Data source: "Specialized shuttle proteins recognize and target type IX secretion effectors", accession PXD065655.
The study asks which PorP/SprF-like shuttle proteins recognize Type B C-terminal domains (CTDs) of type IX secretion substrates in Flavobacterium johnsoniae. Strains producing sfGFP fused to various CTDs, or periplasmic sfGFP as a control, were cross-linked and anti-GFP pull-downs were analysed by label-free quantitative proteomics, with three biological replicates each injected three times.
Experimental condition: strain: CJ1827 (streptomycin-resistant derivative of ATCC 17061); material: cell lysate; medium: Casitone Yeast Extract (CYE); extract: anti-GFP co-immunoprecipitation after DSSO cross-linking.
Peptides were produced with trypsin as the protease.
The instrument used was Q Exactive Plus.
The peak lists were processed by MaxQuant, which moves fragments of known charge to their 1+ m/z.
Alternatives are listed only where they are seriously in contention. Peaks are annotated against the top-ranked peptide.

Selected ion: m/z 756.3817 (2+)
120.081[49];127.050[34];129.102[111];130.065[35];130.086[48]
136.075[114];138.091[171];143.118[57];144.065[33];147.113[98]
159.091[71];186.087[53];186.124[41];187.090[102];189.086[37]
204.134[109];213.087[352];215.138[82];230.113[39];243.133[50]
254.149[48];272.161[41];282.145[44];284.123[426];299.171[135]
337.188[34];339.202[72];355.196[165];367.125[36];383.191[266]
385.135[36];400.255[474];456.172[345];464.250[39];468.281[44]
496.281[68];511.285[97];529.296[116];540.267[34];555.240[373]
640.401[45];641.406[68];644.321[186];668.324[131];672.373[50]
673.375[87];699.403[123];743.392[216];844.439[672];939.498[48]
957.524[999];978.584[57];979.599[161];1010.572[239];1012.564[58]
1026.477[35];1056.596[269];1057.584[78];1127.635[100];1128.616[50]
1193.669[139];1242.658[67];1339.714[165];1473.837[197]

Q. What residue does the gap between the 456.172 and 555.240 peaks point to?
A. Between the peaks lies a gap of 99.068, matching valine (V), for which the residue mass is 99.068.

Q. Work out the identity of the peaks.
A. y1 147.11; y2 204.13; y4 400.26; y5 529.30; y6 644.32; y7 743.39; y8 844.44; y9 957.52; y10 1056.60; y11 1127.64; y12 1242.66; y13 1339.71; b4 385.14; b5 456.17; b6 555.24; b7 668.32; y1-H2O 129.10; y1-NH3 130.09; y2-H2O 186.12; y5-H2O 511.29; b4-H2O 367.13; int. DP 213.09; int. LT 215.14; int. PVG 254.15; int. PDA 284.12; int. PDAV 383.19

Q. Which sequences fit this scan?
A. GDPDAVLTVDEPVGK
Estimated confidence: 99%

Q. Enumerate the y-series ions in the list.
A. y1, y2, y4, y5, y6, y7, y8, y9, y10, y11, y12 and y13.

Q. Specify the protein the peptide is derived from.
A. Outer membrane transport energization protein TonB (SAMN05444388_11110, A0A1M5T6L6), residues 138 to 152 (not unique: other genes encoding it, 7).

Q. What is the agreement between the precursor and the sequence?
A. Taking 756.3830 as the calculated m/z, the error equals -1.8 ppm.

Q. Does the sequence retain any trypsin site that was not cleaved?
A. It has none.